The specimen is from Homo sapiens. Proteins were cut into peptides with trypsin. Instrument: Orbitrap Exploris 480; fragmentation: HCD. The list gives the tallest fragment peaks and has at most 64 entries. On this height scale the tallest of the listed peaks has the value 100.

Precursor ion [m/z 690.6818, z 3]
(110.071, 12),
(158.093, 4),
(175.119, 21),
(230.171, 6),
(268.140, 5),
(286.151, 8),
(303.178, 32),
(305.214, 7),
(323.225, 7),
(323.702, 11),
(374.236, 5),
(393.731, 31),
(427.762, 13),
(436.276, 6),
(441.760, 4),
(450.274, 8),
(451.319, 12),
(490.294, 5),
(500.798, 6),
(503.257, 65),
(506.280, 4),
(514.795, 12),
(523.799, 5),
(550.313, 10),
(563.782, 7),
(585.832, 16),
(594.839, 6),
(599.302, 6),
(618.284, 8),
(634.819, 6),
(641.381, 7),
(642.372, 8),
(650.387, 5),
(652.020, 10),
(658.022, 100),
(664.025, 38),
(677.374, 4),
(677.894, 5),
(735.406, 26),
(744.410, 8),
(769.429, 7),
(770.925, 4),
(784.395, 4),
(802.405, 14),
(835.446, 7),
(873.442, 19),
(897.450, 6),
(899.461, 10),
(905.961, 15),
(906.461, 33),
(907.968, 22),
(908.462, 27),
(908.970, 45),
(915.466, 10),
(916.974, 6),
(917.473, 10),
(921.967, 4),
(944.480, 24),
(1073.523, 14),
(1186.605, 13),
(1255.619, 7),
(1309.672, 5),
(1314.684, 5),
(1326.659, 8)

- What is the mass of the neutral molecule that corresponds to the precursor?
  2069.024 Da; that is (m/z − 1.00728) times 3.

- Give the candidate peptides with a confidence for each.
  #1 (+304.21)-GQRAS(+79.97)LEAAIADAEQR | 99%

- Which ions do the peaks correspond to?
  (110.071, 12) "n/a",
(158.093, 4) "y1-NH3",
(175.119, 21) "y1",
(230.171, 6) "n/a",
(268.140, 5) "n/a",
(286.151, 8) "y2-NH3",
(303.178, 32) "y2",
(305.214, 7) "whole tag",
(323.225, 7) "n/a",
(323.702, 11) "b3^2",
(374.236, 5) "n/a",
(393.731, 31) "b5-H3PO4^2",
(427.762, 13) "n/a",
(436.276, 6) "n/a",
(441.760, 4) "n/a",
(450.274, 8) "b6-H3PO4^2",
(451.319, 12) "n/a",
(490.294, 5) "b2",
(500.798, 6) "n/a",
(503.257, 65) "y4",
(506.280, 4) "n/a",
(514.795, 12) "b7-H3PO4^2",
(523.799, 5) "n/a",
(550.313, 10) "b8-H3PO4^2",
(563.782, 7) "b7^2",
(585.832, 16) "b9-H3PO4^2",
(594.839, 6) "n/a",
(599.302, 6) "b8^2",
(618.284, 8) "y5",
(634.819, 6) "b9^2",
(641.381, 7) "n/a",
(642.372, 8) "b10-H3PO4^2",
(650.387, 5) "n/a",
(652.020, 10) "n/a",
(658.022, 100) "prec-H3PO4^3",
(664.025, 38) "n/a",
(677.374, 4) "n/a",
(677.894, 5) "b11-H3PO4^2",
(735.406, 26) "b12-H3PO4^2",
(744.410, 8) "n/a",
(769.429, 7) "n/a",
(770.925, 4) "b13-H3PO4^2",
(784.395, 4) "b12^2",
(802.405, 14) "y7",
(835.446, 7) "b14-H3PO4^2",
(873.442, 19) "y8",
(897.450, 6) "n/a",
(899.461, 10) "n/a",
(905.961, 15) "n/a",
(906.461, 33) "n/a",
(907.968, 22) "n/a",
(908.462, 27) "n/a",
(908.970, 45) "n/a",
(915.466, 10) "n/a",
(916.974, 6) "n/a",
(917.473, 10) "n/a",
(921.967, 4) "n/a",
(944.480, 24) "y9",
(1073.523, 14) "y10",
(1186.605, 13) "y11",
(1255.619, 7) "y12-H3PO4",
(1309.672, 5) "n/a",
(1314.684, 5) "n/a",
(1326.659, 8) "y13-H3PO4"